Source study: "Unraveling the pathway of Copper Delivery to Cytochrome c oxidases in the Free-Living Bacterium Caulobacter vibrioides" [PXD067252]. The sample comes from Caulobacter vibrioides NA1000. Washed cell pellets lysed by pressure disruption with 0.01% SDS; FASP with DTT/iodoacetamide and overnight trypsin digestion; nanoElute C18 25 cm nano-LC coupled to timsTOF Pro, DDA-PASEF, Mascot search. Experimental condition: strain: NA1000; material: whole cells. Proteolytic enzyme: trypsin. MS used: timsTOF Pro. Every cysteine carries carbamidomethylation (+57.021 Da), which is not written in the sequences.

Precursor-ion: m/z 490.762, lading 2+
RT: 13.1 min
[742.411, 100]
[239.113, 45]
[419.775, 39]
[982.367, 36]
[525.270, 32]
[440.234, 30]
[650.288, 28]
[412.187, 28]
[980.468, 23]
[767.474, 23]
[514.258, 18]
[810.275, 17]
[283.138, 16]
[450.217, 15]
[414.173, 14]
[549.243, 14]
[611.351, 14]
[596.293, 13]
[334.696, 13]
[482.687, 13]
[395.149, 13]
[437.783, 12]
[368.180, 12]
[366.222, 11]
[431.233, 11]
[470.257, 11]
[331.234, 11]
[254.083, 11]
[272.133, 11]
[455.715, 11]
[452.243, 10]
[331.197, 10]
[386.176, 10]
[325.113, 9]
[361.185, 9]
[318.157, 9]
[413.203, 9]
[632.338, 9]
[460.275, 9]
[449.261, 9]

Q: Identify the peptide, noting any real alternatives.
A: THPNAEIAK
Confidence in the match: almost certain

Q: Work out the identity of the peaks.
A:
m/z 239.113: b2
m/z 283.138: internal PNA
m/z 318.157: b3-H2O
m/z 331.234: y3
m/z 431.233: y8-H2O^2
m/z 440.234: y8^2
m/z 450.217: b4
m/z 460.275: y4
m/z 525.270: internal PNAEI
m/z 650.288: b6
m/z 742.411: y7

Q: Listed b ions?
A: b2, b4 and b6.

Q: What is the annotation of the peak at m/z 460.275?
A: The identity of the m/z 460.275 peak is y4: the last 4 residues (EIAK), charge 1+.

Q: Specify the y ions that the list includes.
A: y3, y4, y7 and y8.

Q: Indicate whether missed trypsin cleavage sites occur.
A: Missed cleavages: none.